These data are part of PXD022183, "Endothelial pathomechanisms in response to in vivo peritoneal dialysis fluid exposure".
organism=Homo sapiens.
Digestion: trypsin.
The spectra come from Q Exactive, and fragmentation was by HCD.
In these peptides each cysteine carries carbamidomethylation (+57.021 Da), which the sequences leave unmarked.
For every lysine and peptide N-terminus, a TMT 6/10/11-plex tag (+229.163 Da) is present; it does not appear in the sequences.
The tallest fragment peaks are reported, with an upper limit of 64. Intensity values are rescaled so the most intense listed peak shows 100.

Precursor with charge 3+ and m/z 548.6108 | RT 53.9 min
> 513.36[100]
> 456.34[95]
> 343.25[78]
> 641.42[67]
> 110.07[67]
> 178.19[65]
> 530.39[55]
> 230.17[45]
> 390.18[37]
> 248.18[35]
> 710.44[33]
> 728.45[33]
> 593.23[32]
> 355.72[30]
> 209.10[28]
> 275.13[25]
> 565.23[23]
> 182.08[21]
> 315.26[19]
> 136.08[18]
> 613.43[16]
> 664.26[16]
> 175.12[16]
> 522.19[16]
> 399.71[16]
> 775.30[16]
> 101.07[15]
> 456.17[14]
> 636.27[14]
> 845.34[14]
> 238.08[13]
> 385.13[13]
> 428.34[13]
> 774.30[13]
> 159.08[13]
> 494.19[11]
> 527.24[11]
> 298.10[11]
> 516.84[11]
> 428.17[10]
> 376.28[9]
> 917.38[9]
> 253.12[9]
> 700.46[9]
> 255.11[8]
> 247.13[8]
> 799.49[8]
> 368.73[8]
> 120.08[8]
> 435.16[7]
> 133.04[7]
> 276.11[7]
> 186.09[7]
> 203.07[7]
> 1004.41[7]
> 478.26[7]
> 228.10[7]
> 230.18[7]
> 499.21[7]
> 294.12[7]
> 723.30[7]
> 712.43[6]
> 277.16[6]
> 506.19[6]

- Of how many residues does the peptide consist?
  The peptide is 13 residues long.

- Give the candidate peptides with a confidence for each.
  {"LLGQSAASCHHAY": "99%"}

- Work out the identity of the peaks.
  imm. Q (101.07); imm. H (110.07); imm. C(cam) (133.04); imm. Y (136.08); int(SA) (159.08); y1 (182.08); int(GQ) (186.09); int(HA) (209.10); tag ion (230.17); int(HH-CO) (247.13); y2 (253.12); int(HH) (275.13); int(CH) (298.10); a1 (315.26); b1 (343.25); int(SCH) (385.13); y3 (390.18); a2 (428.34); int(CHH) (435.16); int(ASCH) (456.17); b2 (456.34); int(CHHA) (506.19); b3 (513.36); int(SCHH) (522.19); y4 (527.24); a4 (613.43); b4 (641.42); a5 (700.46); b5-H2O (710.44); b5 (728.45); y6 (774.30); b6 (799.49); y7 (845.34)

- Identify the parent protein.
  Collagen alpha-1(XVIII) chain (COL18A1, P39060), residues 1728 to 1740.

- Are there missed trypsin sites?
  It has none.

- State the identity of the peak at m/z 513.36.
  The ion observed at m/z 513.36 is b3. It represents the first 3 residues (LLG), charge 1+.